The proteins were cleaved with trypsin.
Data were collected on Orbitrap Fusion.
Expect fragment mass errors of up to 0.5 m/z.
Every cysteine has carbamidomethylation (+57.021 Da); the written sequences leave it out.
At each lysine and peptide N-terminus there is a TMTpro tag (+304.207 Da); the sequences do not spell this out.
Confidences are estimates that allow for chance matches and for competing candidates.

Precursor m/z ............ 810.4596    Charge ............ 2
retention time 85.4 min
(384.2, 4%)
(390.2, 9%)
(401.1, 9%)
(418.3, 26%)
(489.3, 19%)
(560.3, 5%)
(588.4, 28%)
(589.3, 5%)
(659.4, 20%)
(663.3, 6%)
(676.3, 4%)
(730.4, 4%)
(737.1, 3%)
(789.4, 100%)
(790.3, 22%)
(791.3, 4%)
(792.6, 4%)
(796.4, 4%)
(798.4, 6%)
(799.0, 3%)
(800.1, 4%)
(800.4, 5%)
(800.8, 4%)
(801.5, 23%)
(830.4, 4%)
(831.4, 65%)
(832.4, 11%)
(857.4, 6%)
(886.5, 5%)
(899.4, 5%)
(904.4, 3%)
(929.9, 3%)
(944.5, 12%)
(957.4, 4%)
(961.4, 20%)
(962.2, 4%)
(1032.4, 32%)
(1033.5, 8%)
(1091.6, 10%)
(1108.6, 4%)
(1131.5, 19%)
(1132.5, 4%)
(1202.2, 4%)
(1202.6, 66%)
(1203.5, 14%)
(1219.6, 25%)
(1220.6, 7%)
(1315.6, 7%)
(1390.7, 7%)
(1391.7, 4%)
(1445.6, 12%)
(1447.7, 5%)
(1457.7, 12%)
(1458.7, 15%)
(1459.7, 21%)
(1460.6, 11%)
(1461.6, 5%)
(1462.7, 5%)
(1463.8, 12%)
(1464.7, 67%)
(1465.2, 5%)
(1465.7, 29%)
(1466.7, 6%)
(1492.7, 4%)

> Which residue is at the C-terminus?
Arginine, written R.

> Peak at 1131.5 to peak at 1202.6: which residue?
The gap amounts to 71.1; the matching residue is alanine (A) at residue mass 71.0.

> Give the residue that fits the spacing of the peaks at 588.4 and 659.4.
With a residue mass of 71.0, alanine (A) matches the gap of 71.0.

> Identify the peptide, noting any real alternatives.
IAVAGDLFQPER
Confidence: 0.99

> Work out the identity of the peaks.
401.1 y3+
676.3 y5+
789.4 y6+
904.4 y7+
961.4 y8+
1032.4 y9+
1131.5 y10+
1202.6 y11+
418.3 b1+
489.3 b2+
588.4 b3+
659.4 b4+
831.4 b6+
944.5 b7+
1091.6 b8+
1219.6 b9+
1445.6 b11+
384.2 y3-NH3+
886.5 y7-H2O+
390.2 a1+
560.3 a3+
801.5 p-H2O++
589.3 b3+ M+1
790.3 y6+ M+1
832.4 b6+ M+1
1033.5 y9+ M+1
1132.5 y10+ M+1
1203.5 y11+ M+1
1220.6 b9+ M+1

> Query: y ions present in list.
y3, y5, y6, y7, y8, y9, y10 and y11.